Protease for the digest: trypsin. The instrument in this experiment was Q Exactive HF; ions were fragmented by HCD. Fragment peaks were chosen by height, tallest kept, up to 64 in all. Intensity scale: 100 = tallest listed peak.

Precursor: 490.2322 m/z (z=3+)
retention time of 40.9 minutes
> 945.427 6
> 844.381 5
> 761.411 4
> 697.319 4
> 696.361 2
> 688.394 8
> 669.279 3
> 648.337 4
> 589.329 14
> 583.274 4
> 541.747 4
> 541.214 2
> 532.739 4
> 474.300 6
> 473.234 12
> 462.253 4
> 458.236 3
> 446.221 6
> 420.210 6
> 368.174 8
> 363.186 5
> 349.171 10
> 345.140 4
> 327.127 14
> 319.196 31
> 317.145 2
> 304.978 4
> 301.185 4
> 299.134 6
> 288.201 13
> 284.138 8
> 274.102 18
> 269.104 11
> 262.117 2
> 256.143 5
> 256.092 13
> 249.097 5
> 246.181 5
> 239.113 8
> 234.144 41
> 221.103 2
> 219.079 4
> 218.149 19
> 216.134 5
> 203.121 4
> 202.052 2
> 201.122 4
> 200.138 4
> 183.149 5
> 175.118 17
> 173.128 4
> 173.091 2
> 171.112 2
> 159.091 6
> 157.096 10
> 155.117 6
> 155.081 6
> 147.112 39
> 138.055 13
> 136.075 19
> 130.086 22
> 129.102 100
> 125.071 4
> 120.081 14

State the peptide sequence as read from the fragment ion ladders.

The 3+ precursor ion, m/z 490.2322, has neutral mass 1467.675 Da.

Starting from water plus a proton (19.018), the y series reads from the C-terminus:
y1 147.112: +128.094 = K
y2 234.144: +87.032 = S
y3 349.171: +115.027 = maybe D
y4 420.210: +71.039 = A
y5 583.274: +163.064 = Y
y 697.319: +114.045 = maybe N, or G + G
y 844.381: +147.062 = F
y 945.427: +101.046 = T
From the last y ion up to MH+: 523.26 = unidentified residues

The steps fix <gap 523.26>TF<gap 114.045>YA<gap 115.027>SK, where a mass stands for residues that they leave open.

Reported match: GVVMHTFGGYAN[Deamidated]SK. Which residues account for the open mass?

- GVVMH: calculated 523.258, observed 523.26
- GG: calculated 114.043, observed 114.045
- N[Deamidated]: calculated 115.027, observed 115.027
Calculated mass 1467.682 Da; observed 1467.675 Da.

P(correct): 99%
Peak assignments: 129.102 = a2; 234.144 = y2; 147.112 = y1; 130.086 = y1-NH3; 136.075 = imm. Y; 274.102 = internal AN[Deamidated]S; 120.081 = imm. F; 256.092 = internal AN[Deamidated]S-H2O; 269.104 = internal MH; 157.096 = b2; 349.171 = y3; 239.113 = internal HT; 368.174 = internal VMH; 420.210 = y4; 945.427 = y9; 844.381 = y8; 216.134 = y2-H2O; 697.319 = y7; 541.747 = y10^2+; 532.739 = y10-H2O^2+; 583.274 = y5; 262.117 = internal FGG; 221.103 = internal HT-H2O